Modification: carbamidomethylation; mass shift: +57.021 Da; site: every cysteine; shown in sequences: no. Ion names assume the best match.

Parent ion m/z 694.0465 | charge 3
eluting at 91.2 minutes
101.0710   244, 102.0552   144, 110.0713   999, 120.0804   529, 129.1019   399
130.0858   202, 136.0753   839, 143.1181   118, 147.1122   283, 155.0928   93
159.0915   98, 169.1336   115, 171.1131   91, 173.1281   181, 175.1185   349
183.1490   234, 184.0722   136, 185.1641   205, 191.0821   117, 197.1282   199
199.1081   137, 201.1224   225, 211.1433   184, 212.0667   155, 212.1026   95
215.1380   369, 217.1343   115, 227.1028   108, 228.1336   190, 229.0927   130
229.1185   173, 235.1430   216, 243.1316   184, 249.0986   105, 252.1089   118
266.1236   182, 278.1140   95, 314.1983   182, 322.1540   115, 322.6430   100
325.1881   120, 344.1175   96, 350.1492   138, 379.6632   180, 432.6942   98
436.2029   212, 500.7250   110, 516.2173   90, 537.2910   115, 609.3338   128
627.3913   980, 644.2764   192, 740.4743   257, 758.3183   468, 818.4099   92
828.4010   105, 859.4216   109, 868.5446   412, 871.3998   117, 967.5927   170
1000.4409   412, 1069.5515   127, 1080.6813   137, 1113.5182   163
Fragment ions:
175.1185 y1
627.3913 y5
314.1983 y5²⁺
740.4743 y6
967.5927 y8
1080.6813 y9
266.1236 b2
516.2173 b4
644.2764 b5
322.6430 b5²⁺
758.3183 b6
379.6632 b6²⁺
871.3998 b7
436.2029 b7²⁺
1000.4409 b8
500.7250 b8²⁺
1113.5182 b9
249.0986 b2-NH3
183.1490 LP-CO internal
211.1433 LP internal
212.1026 PN internal
215.1380 LE-CO internal
228.1336 NL internal
243.1316 LE internal
325.1881 LPN internal
101.0710 imm Q
102.0552 imm E
110.0713 imm H
136.0753 imm Y
Peptide: HQSYQNLELVQLPNLKR - 99%
Modified residues: none
Chemical formula: C92H150N28O27
Monoisotopic mass: 2079.1225 Da
Precursor mass error: -2.3 ppm
Observed mass: 2079.118 Da

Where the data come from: The peptides result from digestion with trypsin. Spectra were recorded on Q Exactive using HCD fragmentation.